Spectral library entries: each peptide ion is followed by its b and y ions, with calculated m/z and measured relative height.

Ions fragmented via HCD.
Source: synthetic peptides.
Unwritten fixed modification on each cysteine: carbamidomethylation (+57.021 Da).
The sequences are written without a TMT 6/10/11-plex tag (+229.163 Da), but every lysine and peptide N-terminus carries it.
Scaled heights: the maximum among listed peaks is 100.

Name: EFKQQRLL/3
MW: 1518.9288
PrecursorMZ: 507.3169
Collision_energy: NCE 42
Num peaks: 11
132.102 13 y1
245.186 8 y2
359.213 34 b1
401.287 6 y3
432.273 100 b3++
496.302 54 b4++
506.281 11 b2
529.346 8 y4
560.332 45 b5++
581.369 18 y7++
657.404 11 y5

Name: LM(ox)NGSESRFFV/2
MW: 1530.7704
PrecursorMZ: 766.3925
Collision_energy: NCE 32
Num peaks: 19
118.086 2 y1
265.155 23 y2
343.254 65 b1
490.290 12 b2
560.785 44 b8++
568.324 4 y4
604.333 7 b3
634.319 15 b9++
655.356 100 y5
661.354 6 b4
707.853 32 b10++
748.386 17 b5
784.399 7 y6
871.431 5 y7
877.429 41 b6
928.452 16 y8
964.461 5 b7
1042.495 15 y9
1189.531 14 y10

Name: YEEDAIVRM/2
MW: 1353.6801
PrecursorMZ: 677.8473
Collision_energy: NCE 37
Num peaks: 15
306.159 9 y2
393.234 14 b1
405.228 5 y3
518.312 4 y4
522.276 19 b2
589.349 78 y5
603.322 10 b8++
651.319 11 b3
704.376 13 y6
766.346 100 b4
833.419 15 y7
837.383 87 b5
950.467 50 b6
962.461 19 y8
1049.535 17 b7